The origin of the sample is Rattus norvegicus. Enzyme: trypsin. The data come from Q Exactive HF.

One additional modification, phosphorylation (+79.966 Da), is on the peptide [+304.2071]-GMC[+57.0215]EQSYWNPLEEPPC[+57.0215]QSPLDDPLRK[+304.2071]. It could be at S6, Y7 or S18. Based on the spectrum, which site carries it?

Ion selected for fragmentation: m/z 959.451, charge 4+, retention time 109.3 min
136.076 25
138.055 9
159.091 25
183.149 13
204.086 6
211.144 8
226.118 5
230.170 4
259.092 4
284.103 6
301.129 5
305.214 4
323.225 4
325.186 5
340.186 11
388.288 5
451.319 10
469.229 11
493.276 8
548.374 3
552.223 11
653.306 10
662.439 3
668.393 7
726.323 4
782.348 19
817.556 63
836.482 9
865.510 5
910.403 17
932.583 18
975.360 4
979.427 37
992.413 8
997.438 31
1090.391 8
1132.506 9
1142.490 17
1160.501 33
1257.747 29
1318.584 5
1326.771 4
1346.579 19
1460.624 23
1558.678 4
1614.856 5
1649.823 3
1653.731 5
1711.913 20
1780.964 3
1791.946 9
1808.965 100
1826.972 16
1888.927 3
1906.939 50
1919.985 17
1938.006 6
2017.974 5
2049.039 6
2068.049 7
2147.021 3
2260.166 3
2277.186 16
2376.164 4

Checked against b7 at 1160.501, b9 at 1460.624 and y13 at 1906.939: S18 fits, no fit for Y7. It is S18, and not S6, that fits b6 at 997.438, b7 at 1160.501 and y13 at 1906.939. The location is S18: [+304.2071]-GMC[+57.0215]EQSYWNPLEEPPC[+57.0215]QS[+79.9663]PLDDPLRK[+304.2071].

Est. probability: 99%
Annotated peaks:
136.076 → imm(Y)
159.091 → imm(W)
183.149 → int. PL-28
211.144 → int. PL
259.092 → int. EE
301.129 → int. WN
305.214 → intact tag
325.186 → int. NPL
340.186 → int. PLE
451.319 → y1
469.229 → int. PLEE
493.276 → b2
653.306 → b3
782.348 → b4
817.556 → y4
910.403 → b5
932.583 → y5
979.427 → b6-18
997.438 → b6
1132.506 → a7
1142.490 → b7-18
1160.501 → b7
1257.747 → y8
1318.584 → a8
1326.771 → y9-98
1346.579 → b8
1460.624 → b9
1614.856 → y11-98
1653.731 → b11-17
1711.913 → y12-98
1808.965 → y13-98
1888.927 → y13-18
1906.939 → y13
1938.006 → y14-98
2017.974 → y14-18
2147.021 → y15-18
2277.186 → y17-98